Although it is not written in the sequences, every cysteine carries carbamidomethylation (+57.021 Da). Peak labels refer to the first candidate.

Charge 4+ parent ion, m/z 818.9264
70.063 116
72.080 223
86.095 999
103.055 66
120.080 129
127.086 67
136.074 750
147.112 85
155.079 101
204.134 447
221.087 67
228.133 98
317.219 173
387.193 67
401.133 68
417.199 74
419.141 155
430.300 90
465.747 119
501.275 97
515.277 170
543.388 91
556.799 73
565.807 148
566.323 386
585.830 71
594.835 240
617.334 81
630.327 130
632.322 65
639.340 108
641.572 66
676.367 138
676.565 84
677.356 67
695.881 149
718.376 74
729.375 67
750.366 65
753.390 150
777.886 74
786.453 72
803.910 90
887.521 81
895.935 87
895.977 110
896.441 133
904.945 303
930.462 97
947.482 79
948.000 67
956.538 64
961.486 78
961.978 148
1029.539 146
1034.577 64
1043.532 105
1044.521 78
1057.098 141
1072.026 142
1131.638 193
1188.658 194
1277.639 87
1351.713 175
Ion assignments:
mz,ion
147.112,y(1)
204.134,y(2)
317.219,y(3)
430.300,y(4)
543.388,y(5)
887.521,y(8)
1034.577,y(9)
1131.638,y(10)
566.323,y(10)²⁺
1188.658,y(11)
594.835,y(11)²⁺
1351.713,y(12)
676.367,y(12)²⁺
930.462,b(9)
465.747,b(9)²⁺
1029.539,b(10)
515.277,b(10)²⁺
565.807,b(11)²⁺
1277.639,b(12)
639.340,b(12)²⁺
695.881,b(13)²⁺
753.390,b(14)²⁺
803.910,b(15)²⁺
904.945,b(17)²⁺
961.486,b(18)²⁺
585.830,y(11)-H2O²⁺
556.799,b(11)-H2O²⁺
630.327,b(12)-H2O²⁺
895.935,b(17)-H2O²⁺
417.199,internal LDTS
419.141,internal DTSD
70.063,immonium P
72.080,immonium V
86.095,immonium L/I
120.080,immonium F
136.074,immonium Y
896.441,b(17)-H2O²⁺ M+1
Possible peptides:
  LIHHAVDSGVTFLDTSDLYGPFTNEILLGK, probability 99%
Mods: none; Formula: C150H230N36O46; Theoretical neutral mass: 3271.6765 Da; Explained intensity: 75%; Observed mass: 3271.676 Da; Stretches of unproven order: L1-G9, S16-D17, T23-E25

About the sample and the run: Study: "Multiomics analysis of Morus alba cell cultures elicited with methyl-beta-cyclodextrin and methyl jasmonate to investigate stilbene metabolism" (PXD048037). The sample comes from Morus alba. Protease used: trypsin. Mass spectrometer: 6550 iFunnel Q-TOF LC/MS. Fragmentation method: CID.